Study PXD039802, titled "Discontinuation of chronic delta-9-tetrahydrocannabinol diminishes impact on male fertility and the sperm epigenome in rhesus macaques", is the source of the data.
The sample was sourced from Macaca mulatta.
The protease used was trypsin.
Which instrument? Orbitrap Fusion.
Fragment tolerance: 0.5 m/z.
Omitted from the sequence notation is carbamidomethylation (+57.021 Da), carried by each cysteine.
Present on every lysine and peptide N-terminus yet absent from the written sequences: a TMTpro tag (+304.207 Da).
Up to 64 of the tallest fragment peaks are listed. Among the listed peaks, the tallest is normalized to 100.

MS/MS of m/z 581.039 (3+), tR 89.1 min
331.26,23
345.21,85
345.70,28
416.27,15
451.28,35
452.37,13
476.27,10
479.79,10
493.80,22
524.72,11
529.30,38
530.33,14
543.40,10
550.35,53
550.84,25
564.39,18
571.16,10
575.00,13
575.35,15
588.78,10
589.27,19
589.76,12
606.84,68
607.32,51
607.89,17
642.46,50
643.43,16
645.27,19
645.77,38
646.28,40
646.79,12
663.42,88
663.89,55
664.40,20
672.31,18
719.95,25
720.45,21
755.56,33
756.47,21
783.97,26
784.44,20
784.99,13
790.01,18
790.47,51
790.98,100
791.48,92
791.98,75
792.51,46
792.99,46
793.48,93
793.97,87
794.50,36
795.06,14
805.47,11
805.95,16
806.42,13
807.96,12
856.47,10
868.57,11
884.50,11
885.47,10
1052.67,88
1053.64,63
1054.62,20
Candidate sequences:
1. RVEPSLLLLLQR, probability 99%
Modified residues: only the fixed ones; Chemical formula: C73[13C]7H142N20[15N]2O20; Theoretical neutral mass: 1740.0946 Da
Peaks accounted for:
331.26,23 (?)
345.21,85 (b3++)
345.70,28 (?)
416.27,15 (y3)
451.28,35 (?)
452.37,13 (?)
476.27,10 (?)
479.79,10 (?)
493.80,22 (b6++)
524.72,11 (?)
529.30,38 (y4)
530.33,14 (y4 iso1)
543.40,10 (b2-NH3)
550.35,53 (b7++)
550.84,25 (?)
564.39,18 (?)
571.16,10 (?)
575.00,13 (?)
575.35,15 (parent-H2O+++)
588.78,10 (?)
589.27,19 (?)
589.76,12 (?)
606.84,68 (b8++)
607.32,51 (?)
607.89,17 (?)
642.46,50 (y5)
643.43,16 (y5 iso1)
645.27,19 (?)
645.77,38 (?)
646.28,40 (?)
646.79,12 (?)
663.42,88 (b9++)
663.89,55 (?)
664.40,20 (?)
672.31,18 (b3-NH3)
719.95,25 (b10++)
720.45,21 (?)
755.56,33 (y6)
756.47,21 (?)
783.97,26 (b11++)
784.44,20 (?)
784.99,13 (?)
790.01,18 (?)
790.47,51 (?)
790.98,100 (?)
791.48,92 (?)
791.98,75 (?)
792.51,46 (?)
792.99,46 (?)
793.48,93 (?)
793.97,87 (?)
794.50,36 (?)
795.06,14 (?)
805.47,11 (?)
805.95,16 (?)
806.42,13 (?)
807.96,12 (?)
856.47,10 (b5-NH3)
868.57,11 (y7)
884.50,11 (?)
885.47,10 (?)
1052.67,88 (y9)
1053.64,63 (y9 iso1)
1054.62,20 (?)